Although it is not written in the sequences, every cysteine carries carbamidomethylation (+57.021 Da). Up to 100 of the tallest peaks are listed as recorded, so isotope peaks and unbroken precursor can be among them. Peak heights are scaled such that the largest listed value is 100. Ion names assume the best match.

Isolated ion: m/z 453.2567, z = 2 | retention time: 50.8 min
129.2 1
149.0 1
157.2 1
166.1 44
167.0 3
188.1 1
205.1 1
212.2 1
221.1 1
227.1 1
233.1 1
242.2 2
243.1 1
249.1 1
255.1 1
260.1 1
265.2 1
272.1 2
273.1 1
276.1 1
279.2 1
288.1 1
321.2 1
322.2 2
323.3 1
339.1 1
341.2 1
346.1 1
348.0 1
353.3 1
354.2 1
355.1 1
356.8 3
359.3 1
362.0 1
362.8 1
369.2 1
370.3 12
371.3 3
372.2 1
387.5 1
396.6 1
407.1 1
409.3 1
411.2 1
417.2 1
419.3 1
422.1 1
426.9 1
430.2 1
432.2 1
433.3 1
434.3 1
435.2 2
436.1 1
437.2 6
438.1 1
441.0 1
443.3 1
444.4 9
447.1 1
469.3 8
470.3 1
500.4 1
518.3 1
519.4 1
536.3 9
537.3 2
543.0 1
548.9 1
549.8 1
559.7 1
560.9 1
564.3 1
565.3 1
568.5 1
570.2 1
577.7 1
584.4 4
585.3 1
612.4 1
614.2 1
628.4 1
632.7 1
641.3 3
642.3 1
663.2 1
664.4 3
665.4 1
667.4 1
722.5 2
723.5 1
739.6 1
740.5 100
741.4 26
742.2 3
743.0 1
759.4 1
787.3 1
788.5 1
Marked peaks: {"166.1": "y1 +F", "322.2": "y3 +GV", "437.2": "y4 +D", "536.3": "y5 +V", "664.4": "y6 +Q", "370.3": "b3 +KLQ", "469.3": "b4 +V", "584.4": "b5 +D", "641.3": "b6 +G", "740.5": "b7 +V", "444.4": "precursor-H2O(2+)", "371.3": "b3+i", "438.1": "y4+i", "470.3": "b4+i", "537.3": "y5+i", "585.3": "b5+i", "642.3": "b6+i", "665.4": "y6+i", "741.4": "b7+i"}
Best candidate: KLQVDGVF (firm)
Modifications: none
Precursor mass error: -3.3 ppm
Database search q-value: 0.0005
Source protein: IgGFc-binding protein (FCGBP, Q9Y6R7)

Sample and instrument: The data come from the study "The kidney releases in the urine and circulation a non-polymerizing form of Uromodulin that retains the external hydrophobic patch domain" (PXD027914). Organism(s): Homo sapiens. Conditions of this sample: method: Orbitrap Fusion Lumos, chymotrypsin digest, CID. Peptides were generated by digestion with chymotrypsin. MS2 fragmentation method: CID. The fragment scans are low resolution (about ±0.5 m/z).